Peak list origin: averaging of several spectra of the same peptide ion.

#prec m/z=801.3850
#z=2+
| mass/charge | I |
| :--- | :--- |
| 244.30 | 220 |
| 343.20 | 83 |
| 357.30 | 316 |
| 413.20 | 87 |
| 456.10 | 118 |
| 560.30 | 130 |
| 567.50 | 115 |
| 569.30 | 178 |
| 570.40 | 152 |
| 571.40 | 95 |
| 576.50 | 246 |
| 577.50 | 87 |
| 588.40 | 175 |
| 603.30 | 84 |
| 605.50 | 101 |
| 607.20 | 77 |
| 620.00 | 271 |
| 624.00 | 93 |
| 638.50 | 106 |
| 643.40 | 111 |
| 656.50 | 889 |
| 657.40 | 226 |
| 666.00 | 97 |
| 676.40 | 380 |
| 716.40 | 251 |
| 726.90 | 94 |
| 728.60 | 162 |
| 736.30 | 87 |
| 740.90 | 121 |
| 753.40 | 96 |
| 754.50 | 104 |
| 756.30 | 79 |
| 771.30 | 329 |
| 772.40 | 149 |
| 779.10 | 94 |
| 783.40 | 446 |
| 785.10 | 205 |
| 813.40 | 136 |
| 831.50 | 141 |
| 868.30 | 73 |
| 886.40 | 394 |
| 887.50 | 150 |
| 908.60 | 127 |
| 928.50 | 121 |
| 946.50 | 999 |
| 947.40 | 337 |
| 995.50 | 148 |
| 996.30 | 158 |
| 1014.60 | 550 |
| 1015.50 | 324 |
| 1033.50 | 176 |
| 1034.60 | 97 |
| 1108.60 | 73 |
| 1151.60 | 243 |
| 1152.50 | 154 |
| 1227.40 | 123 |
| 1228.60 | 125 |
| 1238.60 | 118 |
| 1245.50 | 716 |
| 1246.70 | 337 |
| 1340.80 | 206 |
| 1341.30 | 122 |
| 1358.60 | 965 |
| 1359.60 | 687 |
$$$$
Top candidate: CFLSHKDDSPDLPK
Conf.: 99%
Runners-up: none
PTMs: none
Chemical formula: C70H108N18O23S
Calculated monoisotopic mass: 1600.7555 Da
Intensity explained: 76%
Backbone bonds with an ion: 11 of 13
Protein match: Albumin (ALB, P02769)
Species: Bos taurus
Residues the ladder does not order: C1-F2, P10-D11
Labelled peaks: y2 at 244.30 | y3 at 357.30 | a5 at 560.30 | y5 at 569.30 | y10++ at 576.50 | b5 at 588.40 | y11++ at 620.00 | y6 at 656.50 | y6 iso1 at 657.40 | y12++ at 676.40 | b6 at 716.40 | b13++ at 728.60 | y7-H2O at 753.40 | y7-NH3 at 754.50 | y7 at 771.30 | y7 iso1 at 772.40 | b7-H2O at 813.40 | b7 at 831.50 | y8-H2O at 868.30 | y8 at 886.40 | y8 iso1 at 887.50 | b8-H2O at 928.50 | b8 at 946.50 | b8 iso1 at 947.40 | y9 at 1014.60 | y9 iso1 at 1015.50 | b9 at 1033.50 | b9 iso1 at 1034.60 | y10 at 1151.60 | y10 iso1 at 1152.50 | b11-NH3 at 1228.60 | y11 at 1238.60 | b11 at 1245.50 | b11 iso1 at 1246.70 | b12 at 1358.60 | b12 iso1 at 1359.60

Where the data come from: The sample is from Bos taurus. The fragmentation method was CID. Fragments were measured at unit resolution, so match them within 0.5 m/z.